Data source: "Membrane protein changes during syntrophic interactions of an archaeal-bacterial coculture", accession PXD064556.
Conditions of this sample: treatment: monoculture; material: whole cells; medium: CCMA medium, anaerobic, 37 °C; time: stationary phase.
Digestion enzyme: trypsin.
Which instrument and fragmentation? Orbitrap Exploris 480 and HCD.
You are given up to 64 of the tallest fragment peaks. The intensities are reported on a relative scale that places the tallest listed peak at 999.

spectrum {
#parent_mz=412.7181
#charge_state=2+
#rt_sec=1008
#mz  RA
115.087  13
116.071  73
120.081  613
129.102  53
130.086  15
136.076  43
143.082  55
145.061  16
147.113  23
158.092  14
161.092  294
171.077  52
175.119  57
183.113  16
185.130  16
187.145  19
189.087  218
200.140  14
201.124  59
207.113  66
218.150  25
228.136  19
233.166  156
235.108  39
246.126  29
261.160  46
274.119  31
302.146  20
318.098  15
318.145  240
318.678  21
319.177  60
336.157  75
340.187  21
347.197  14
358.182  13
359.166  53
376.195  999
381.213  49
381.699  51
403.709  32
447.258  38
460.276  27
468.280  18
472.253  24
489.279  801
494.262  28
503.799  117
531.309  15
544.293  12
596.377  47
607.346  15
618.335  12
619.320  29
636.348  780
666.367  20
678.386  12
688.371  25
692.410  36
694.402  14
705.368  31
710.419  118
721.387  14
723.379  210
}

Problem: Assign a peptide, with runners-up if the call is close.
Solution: TSFLGGSR - 0.99

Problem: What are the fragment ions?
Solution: y4 376.20 | y5 489.28 | y6 636.35 | F immonium 120.08 | a2 161.09 | b3-H2O 318.15 | b2 189.09 | y7 723.38 | internal-FL-CO 233.17 | b3 336.16 | internal-SF-CO 207.11 | y1 175.12 | y4-NH3 359.17 | b2-H2O 171.08 | internal-FL 261.16 | internal-SF 235.11 | p-H2O 2+ 403.71 | y7-H2O 705.37 | y6-NH3 619.32 | y5-NH3 472.25 | y6 2+ 318.68 | y3-NH3 302.15 | internal-LGG 228.14 | internal-GS 145.06 | y1-NH3 158.09 | y4-H2O 358.18 | y6-H2O 618.34